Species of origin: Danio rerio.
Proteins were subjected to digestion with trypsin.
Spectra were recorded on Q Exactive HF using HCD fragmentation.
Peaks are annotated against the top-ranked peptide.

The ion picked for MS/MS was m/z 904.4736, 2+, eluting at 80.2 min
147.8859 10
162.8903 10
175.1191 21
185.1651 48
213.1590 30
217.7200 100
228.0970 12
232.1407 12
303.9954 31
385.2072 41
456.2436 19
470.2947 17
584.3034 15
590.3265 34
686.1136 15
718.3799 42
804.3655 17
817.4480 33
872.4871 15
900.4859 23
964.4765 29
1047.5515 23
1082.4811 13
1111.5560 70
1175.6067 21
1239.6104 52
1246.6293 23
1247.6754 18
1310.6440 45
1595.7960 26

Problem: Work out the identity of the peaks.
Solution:
175.1191 y1+
185.1651 a2+
213.1590 b2+
385.2072 b4+
590.3265 y5+
718.3799 y6+
817.4480 y7+
900.4859 y8-CH4SO+
964.4765 y8+
1047.5515 y9-CH4SO+
1111.5560 y9+
1175.6067 y10-CH4SO+
1239.6104 y10+
1310.6440 y11+
1595.7960 y14+

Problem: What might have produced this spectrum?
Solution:
1) IVGDLAQFM(ox)VQNSLTR (99%)

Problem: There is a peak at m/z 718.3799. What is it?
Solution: m/z 718.3799 is y6+: the last 6 residues (QNSLTR), charge 1+.

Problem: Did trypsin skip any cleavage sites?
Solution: There are none.

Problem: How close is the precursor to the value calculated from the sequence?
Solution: +1.6 ppm, based on a calculated m/z of 904.4722.

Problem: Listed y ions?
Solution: y1, y5, y6, y7, y8, y9, y10, y11 and y14.